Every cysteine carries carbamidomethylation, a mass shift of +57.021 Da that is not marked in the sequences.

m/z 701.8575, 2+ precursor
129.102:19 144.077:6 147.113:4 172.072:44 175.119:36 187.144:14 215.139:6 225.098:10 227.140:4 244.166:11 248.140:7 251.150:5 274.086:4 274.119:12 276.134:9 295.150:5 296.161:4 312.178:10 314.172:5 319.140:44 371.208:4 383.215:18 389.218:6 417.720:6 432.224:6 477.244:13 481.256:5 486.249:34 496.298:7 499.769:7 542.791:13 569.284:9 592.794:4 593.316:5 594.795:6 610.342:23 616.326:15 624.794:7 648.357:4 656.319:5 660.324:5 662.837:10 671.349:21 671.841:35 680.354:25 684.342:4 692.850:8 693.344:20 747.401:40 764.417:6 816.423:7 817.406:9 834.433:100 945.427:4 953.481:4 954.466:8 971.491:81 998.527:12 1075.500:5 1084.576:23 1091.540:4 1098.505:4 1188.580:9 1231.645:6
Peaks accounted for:
144.077 → a1+
172.072 → b1+
175.119 → y1+
225.098 → HS internal
251.150 → LH internal
295.150 → y2-NH3+
312.178 → y2+
319.140 → b2+
383.215 → y3+
417.720 → y7++
432.224 → b3+
477.244 → y8-H2O++
486.249 → y8++
496.298 → y4+
542.791 → y9++
569.284 → b4+
593.316 → y5-NH3+
610.342 → y5+
616.326 → y10++
656.319 → b5+
692.850 → parent-H2O++
693.344 → parent-NH3++
747.401 → y6+
816.423 → y7-H2O+
817.406 → y7-NH3+
834.433 → y7+
953.481 → y8-H2O+
954.466 → y8-NH3+
971.491 → y8+
1084.576 → y9+
1091.540 → b9+
1231.645 → y10+
Best candidate: (carb)-QFLHSHNIAHR (confident)
Modifications: carbamylation on the N-terminus; Matched intensity: 69%; Backbone bonds with an ion: 10 of 10; Protein match: MAP kinase-activated protein kinase 3 (MAPKAPK3, Q16644); Location: 155-165; Taxon: Homo sapiens

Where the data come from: The sample was obtained from Homo sapiens. Conditions of this sample: clinical group: histologically normal; time: adult; material: natural killer cells; extract: basic reversed-phase peptide fractionation; method: basic reversed-phase fractionation, LTQ Orbitrap Elite; fraction: 08. Fragmentation was carried out by HCD.